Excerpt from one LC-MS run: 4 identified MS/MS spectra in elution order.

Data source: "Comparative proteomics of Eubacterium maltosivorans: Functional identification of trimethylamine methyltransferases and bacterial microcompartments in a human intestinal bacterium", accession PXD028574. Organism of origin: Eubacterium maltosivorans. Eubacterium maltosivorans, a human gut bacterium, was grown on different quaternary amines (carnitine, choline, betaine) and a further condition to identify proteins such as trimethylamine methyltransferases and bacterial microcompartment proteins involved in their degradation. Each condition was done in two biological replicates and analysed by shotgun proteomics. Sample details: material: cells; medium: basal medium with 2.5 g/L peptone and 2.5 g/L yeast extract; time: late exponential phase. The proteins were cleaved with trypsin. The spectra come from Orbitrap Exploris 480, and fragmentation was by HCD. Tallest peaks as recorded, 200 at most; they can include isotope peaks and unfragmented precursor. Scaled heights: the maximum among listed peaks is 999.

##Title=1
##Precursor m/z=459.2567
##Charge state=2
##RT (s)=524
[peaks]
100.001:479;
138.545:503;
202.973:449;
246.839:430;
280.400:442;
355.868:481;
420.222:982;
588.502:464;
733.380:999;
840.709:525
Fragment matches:
420.222	y4
733.380	y7
Match: LAEAIGTSR [high, 90%]
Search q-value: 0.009; Residues the ladder does not order: L1-A2, E3-I5, G6-R9

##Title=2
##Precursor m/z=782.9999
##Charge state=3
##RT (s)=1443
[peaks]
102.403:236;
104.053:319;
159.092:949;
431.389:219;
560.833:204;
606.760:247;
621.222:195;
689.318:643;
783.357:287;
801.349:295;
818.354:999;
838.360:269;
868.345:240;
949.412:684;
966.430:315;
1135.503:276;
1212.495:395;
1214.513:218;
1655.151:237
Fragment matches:
689.318	y5
818.354	y6
949.412	y7
1135.503	y8
838.360	b9
966.430	b10
1212.495	b12
606.760	b12++
801.349	y6-NH3
104.053	imm. M
159.092	imm. W
Match: IGETHDGGAQMDWMEQEQER [high, 90%]
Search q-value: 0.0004; Residues the ladder does not order: I1-A9, M11-D12, Q16-R20

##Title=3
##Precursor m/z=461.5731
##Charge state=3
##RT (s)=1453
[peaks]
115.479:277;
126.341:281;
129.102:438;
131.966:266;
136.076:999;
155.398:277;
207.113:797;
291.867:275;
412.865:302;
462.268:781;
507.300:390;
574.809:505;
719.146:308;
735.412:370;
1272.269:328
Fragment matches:
507.300	y4
735.412	y6
574.809	y10++
129.102	y1-H2O
207.113	a2
136.076	imm. Y
Match: AYGQEVLDGFRK [high, 90%]
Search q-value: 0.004; Residues the ladder does not order: A1-Y2, G3-V6, L7-D8, G9-K12

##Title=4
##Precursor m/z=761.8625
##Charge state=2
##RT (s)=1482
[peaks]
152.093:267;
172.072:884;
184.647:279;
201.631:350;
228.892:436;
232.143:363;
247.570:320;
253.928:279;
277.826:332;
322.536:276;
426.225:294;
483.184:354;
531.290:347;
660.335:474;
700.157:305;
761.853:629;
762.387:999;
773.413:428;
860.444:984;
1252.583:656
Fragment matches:
232.143	y2
531.290	y5
660.335	y6
773.413	y7
860.444	y8
1252.583	y11
172.072	b2
483.184	b5-NH3
Match: GNVNDYSLEGLEGR [very high, 99%]
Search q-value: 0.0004; Residues the ladder does not order: G1-N2, N4-Y6, G10-E12, G13-R14